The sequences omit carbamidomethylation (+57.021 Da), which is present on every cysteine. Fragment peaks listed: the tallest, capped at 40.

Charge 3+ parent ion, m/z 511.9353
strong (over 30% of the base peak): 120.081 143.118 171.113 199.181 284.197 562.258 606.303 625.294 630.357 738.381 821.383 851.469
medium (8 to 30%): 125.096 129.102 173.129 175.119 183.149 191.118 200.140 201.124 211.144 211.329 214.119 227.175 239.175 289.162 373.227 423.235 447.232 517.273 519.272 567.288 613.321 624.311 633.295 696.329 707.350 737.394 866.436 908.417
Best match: AFNIESEIINNAAK [0.60]
Observed mass: 1532.784 Da
Ions assigned: 120.08 immonium F, 630.36 y6, 517.27 y5, 129.10 y1-H2O, 201.12 y2-NH3, 191.12 a2, 613.32 y6-NH3, 200.14 y2-H2O

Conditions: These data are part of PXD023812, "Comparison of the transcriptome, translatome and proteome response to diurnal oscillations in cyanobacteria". Species sampled: Synechocystis sp. PCC 6803 substr. GT-I. Recorded for this sample: strain: PCC 6803 substrain GT-I; material: cells; medium: BG-11; setting: turbidostat photobioreactor, artificial day-night light regime, 7% CO2. The proteins underwent trypsin digestion. Instrument: Q Exactive HF, HCD.